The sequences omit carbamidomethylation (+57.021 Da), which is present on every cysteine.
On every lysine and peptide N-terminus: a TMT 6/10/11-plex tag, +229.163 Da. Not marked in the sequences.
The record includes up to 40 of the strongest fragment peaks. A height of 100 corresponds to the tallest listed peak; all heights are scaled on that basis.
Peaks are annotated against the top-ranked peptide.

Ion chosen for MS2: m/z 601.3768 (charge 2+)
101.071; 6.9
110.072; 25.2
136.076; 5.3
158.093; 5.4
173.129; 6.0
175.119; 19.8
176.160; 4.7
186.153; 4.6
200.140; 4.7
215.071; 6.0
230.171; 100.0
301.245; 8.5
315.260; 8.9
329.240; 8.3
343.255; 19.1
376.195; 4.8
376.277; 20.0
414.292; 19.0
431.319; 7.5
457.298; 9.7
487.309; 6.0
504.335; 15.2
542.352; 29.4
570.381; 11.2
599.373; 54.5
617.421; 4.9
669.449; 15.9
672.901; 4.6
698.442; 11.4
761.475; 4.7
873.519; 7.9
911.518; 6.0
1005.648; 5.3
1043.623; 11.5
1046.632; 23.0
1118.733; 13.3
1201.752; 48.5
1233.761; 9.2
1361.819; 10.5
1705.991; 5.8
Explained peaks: 175.119: y1 +R | 873.519: y8 | 329.240: b1 +V | 457.298: b2 +Q | 570.381: b3 +I | 669.449: b4 +V | 158.093: y1-NH3 | 301.245: a1 | 1201.752: parent | 101.071: immonium Q | 230.171: intact tag
Candidate: VQIVISSAR
Confidence: probable
Molecular formula: C50[13C]4H97N14[15N]O15
Calculated monoisotopic mass: 1200.7393 Da
Cleavages seen: 5 of 8
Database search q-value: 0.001
Protein: Chromosome transmission fidelity protein 8 homolog (CHTF8, P0CG13)
Protein positions: 2-10
Protein's organism: Homo sapiens
Observed mass: 1200.739 Da
Order not fixed by the main ion series: I5-A8

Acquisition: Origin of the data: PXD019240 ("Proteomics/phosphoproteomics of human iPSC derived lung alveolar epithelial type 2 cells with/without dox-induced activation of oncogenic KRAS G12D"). The sample was sourced from Homo sapiens. Sample conditions: strain: iPSC line with NKX2-1 GFP and SFTPC tdTomato reporters; material: iPSC-derived alveolar epithelial type 2 cells; genotype: doxycycline-inducible KRAS G12D in AAVS1; extract: whole proteome; tmt mix: doxycycline vs vehicle. Proteins were proteolysed with trypsin. MS used: Q Exactive HF-X. Processing: isotope clusters collapsed and converted to charge 1; other peaks left as measured.